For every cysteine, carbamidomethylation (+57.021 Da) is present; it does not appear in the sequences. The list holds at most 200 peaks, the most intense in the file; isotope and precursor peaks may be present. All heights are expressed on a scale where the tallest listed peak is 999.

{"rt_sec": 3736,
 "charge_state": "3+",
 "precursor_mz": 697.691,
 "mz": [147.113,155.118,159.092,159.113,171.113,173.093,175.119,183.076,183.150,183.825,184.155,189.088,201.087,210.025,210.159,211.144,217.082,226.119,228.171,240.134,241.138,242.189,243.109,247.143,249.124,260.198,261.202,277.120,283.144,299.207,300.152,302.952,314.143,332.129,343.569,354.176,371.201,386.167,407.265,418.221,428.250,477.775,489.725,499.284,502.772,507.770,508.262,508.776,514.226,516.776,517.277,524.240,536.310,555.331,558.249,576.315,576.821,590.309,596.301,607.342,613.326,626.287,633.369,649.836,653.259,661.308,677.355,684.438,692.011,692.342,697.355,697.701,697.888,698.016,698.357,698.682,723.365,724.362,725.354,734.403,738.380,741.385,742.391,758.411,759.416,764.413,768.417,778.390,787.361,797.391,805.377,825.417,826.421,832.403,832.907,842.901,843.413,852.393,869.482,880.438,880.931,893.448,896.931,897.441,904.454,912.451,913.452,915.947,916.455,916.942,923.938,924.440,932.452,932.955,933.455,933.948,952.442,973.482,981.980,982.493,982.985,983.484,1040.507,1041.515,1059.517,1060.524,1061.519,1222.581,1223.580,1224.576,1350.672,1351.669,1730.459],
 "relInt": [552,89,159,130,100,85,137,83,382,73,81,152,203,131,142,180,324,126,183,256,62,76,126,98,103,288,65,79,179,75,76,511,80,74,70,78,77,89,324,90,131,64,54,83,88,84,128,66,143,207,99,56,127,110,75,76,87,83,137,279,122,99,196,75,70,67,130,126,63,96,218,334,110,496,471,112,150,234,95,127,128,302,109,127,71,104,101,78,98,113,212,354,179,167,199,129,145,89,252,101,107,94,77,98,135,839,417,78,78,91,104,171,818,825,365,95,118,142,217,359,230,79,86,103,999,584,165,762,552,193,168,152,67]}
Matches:
- KVAEANQKYFSSMAEFLK (very strong, 99%)
Formula: C95H147N23O28S
Calculated mass: 2090.0507 Da
Share of listed intensity explained: 60%
Cleavages seen: 17 of 17
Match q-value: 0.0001
Protein match: U4/U6 small nuclear ribonucleoprotein Prp31 (PRPF31, Q8WWY3)
Protein positions: 471-488
Species: Homo sapiens
Measured neutral mass: 2090.051 Da
Order not shown by the fragments: none
Fragment assignments:
| m/z | ion |
|---|---|
| 147.11 | y1 |
| 171.11 | internal-VA |
| 173.09 | internal-AE-CO |
| 183.08 | internal-AE-H2O |
| 201.09 | internal-AE |
| 210.16 | b2-H2O |
| 211.14 | b2-NH3 |
| 228.17 | b2 |
| 243.11 | internal-NQ |
| 249.12 | internal-EF-CO |
| 260.20 | y2 |
| 261.20 | y2 iso1 |
| 277.12 | internal-EF |
| 299.21 | b3 |
| 314.14 | internal-ANQ |
| 332.13 | internal-MAE |
| 371.20 | b7^2 |
| 386.17 | internal-AEAN |
| 407.27 | y3 |
| 428.25 | b4 |
| 499.28 | b5 |
| 507.77 | b9-H2O^2 |
| 508.26 | b9-NH3^2 |
| 516.78 | b9^2 |
| 517.28 | b9^2 iso1 |
| 536.31 | y4 |
| 590.31 | b10^2 |
| 596.30 | b6-NH3 |
| 607.34 | y5 |
| 613.33 | b6 |
| 677.36 | b12^2 |
| 692.01 | precursor-NH3^3 |
| 692.34 | precursor-NH3^3 iso1 |
| 723.37 | b7-H2O |
| 724.36 | b7-NH3 |
| 738.38 | y6 |
| 741.39 | b7 |
| 742.39 | b7 iso1 |
| 778.39 | b14^2 |
| 825.42 | y7 |
| 826.42 | y7 iso1 |
| 832.40 | y14^2 |
| 832.91 | y14^2 iso1 |
| 842.90 | b15^2 |
| 869.48 | b8 |
| 896.93 | y15^2 |
| 912.45 | y8 |
| 913.45 | y8 iso1 |
| 923.94 | y16-NH3^2 |
| 924.44 | y16-NH3^2 iso1 |
| 932.45 | y16^2 |
| 932.96 | y16^2 iso1 |
| 933.46 | y16^2 iso2 |
| 973.48 | y17-NH3^2 |
| 981.98 | y17^2 |
| 1041.52 | y9-H2O |
| 1059.52 | y9 |
| 1060.52 | y9 iso1 |
| 1061.52 | y9 iso2 |
| 1222.58 | y10 |
| 1223.58 | y10 iso1 |
| 1224.58 | y10 iso2 |
| 1350.67 | y11 |
| 1351.67 | y11 iso1 |

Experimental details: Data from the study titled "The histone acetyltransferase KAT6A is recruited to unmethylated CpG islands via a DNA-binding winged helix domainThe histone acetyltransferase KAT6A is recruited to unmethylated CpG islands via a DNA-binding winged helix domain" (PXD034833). The analysed material came from Homo sapiens. Whole cell NP-40 extracts; FLAG M2 agarose immunoprecipitation; on-bead trypsin digestion after reduction/alkylation; nanoLC C18 25 cm, 50-min gradient; Q Exactive HF data-dependent top10 acquisition, label free. Sample conditions: strain: HEK293; material: cells; extract: FLAG immunoprecipitation. Enzyme used for proteolysis: trypsin. Fragmentation by HCD; spectra measured on Q Exactive HF.